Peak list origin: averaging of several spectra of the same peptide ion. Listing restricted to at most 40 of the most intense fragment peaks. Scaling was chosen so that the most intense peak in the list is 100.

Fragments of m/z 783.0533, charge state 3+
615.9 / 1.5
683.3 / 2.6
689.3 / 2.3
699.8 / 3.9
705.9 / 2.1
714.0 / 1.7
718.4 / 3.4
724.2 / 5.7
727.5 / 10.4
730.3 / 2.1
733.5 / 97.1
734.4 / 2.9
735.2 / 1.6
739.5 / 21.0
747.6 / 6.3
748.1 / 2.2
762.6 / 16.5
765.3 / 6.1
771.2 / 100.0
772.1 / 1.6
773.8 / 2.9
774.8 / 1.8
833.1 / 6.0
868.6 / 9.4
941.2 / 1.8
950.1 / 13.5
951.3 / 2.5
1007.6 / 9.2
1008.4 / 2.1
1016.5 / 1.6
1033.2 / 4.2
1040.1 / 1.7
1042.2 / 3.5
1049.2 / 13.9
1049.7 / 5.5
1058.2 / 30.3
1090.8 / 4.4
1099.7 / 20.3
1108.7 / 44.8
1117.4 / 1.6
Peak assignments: 683.3 y6, 833.1 b15++, 868.6 b16++, 950.1 b17++, 1058.2 b19++, 1108.7 b20++, 1049.2 b19-H2O++, 1099.7 b20-H2O++, 1007.6 y18++ or b18++
Plausible peptides:
1. FVSTENNEPVTLHPVAYDTTI | confident, 99%
PTMs: none | Molecular formula: C105H159N25O36 | Theoretical neutral mass: 2346.1380 Da

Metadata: Species of origin: Schizosaccharomyces pombe. Ions fragmented via CID. Fragment m/z values are accurate only to about 0.5.